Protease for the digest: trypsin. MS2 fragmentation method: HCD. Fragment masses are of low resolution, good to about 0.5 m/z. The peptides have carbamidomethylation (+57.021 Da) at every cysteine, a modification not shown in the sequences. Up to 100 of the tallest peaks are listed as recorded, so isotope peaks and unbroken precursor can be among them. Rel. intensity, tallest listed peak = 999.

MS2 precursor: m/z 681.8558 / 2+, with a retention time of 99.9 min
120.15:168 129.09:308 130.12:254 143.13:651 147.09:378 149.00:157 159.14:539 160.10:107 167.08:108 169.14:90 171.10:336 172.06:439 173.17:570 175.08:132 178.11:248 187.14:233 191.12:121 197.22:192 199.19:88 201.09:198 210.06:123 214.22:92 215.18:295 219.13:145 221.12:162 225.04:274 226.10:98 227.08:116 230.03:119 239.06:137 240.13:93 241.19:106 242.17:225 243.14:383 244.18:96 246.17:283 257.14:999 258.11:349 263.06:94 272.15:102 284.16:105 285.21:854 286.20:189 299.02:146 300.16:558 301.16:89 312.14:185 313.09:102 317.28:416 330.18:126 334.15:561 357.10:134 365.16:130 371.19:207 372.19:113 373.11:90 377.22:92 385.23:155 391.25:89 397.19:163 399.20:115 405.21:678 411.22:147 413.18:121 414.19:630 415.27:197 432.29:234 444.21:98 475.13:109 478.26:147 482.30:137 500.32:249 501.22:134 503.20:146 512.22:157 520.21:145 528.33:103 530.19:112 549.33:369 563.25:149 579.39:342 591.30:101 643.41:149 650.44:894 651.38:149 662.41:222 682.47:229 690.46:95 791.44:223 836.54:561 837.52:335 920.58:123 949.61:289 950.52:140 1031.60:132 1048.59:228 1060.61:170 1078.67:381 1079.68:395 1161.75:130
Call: [+43.0058]-AGIELWAFDAVK, 85%
Molecular formula: C64H95N15O18 | Monoisotopic mass: 1361.6980 Da | Mass error: -0.7 ppm | Matched intensity: 36% | Measured neutral mass: 1361.697 Da
Labelled peaks:
147.09 y1
246.17 y2
317.28 y3
432.29 y4
579.39 y5
650.44 y6
836.54 y7
949.61 y8
1078.67 y9
172.06 b2
285.21 b3
414.19 b4
129.09 y1-H2O
1060.61 y9-H2O
257.14 a3
120.15 immonium F
159.14 immonium W
651.38 y6+i
837.52 y7+i
950.52 y8+i